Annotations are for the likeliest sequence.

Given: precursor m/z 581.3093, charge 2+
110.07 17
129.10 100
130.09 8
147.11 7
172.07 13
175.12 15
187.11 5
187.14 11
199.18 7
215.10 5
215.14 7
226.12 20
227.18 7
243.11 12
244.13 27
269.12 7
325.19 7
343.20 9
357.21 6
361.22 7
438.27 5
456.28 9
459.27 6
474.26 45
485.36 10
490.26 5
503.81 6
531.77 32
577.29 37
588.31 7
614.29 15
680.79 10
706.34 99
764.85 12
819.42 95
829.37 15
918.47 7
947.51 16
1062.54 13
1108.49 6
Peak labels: 175.12 -> y1 | 361.22 -> y3 | 490.26 -> y4 | 577.29 -> y5 | 706.34 -> y6 | 819.42 -> y7 | 947.51 -> y8 | 474.26 -> y8^2+ | 1062.54 -> y9 | 531.77 -> y9^2+ | 215.10 -> b2 | 343.20 -> b3 | 456.28 -> b4 | 325.19 -> b3-H2O | 438.27 -> b4-H2O | 187.11 -> a2 | 244.13 -> internal-DK | 357.21 -> internal-DKL
Leading candidate: VDKLESEVSR
Confidence: firm, 99%
Chemical formula: C48H84N14O19; Mass error: +0.3 ppm; Share of listed intensity explained: 59%; Source protein: Girdin (CCDC88A, Q3V6T2); Residues: 322-331; Protein's organism: Homo sapiens

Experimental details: The sample was obtained from Homo sapiens. The protease used was trypsin. Fragmentation mode: HCD.